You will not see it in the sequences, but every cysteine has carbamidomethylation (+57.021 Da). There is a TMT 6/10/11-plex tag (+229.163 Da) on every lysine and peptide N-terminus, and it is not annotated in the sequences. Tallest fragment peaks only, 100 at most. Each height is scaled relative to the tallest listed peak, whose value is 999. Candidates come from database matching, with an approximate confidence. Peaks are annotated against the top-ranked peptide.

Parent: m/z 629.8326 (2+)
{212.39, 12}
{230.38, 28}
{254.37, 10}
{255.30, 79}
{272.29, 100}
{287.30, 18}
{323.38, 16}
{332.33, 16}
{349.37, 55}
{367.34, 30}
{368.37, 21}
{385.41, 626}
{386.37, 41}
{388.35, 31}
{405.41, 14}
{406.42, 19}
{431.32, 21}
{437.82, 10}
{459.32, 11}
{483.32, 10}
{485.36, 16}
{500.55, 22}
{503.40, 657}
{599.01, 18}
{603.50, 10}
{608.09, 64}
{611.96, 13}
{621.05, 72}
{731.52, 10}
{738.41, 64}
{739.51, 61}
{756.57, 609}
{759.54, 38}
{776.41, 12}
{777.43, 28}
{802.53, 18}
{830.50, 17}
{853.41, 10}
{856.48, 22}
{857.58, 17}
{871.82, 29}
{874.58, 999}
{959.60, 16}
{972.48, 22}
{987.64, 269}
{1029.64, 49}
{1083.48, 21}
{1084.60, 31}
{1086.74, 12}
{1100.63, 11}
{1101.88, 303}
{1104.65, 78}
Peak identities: 272.29 (y2), 385.41 (y3), 500.55 (y4), 756.57 (y6), 972.48 (y8), 388.35 (b2), 503.40 (b3), 759.54 (b5), 874.58 (b6), 987.64 (b7), 1084.60 (b8), 255.30 (y2-NH3), 367.34 (y3-H2O), 856.48 (b6-H2O), 621.05 (parent-H2O++), 386.37 (y3 iso1)
Best candidate: GTDQQDIPR (0.99)
PTMs: only the fixed ones
Calculated monoisotopic mass: 1257.6516 Da
Precursor error: -0.8 ppm
Intensity explained: 76%
Bond coverage: 7 of 8
Precursor neutral mass: 1257.651 Da
Order taken from the database: none

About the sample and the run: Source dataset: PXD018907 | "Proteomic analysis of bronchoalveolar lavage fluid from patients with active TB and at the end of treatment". Taxonomy: Homo sapiens. Digestion was done with trypsin. Instrument: Orbitrap Fusion Lumos, CID. The fragment scans are low resolution (about ±0.5 m/z).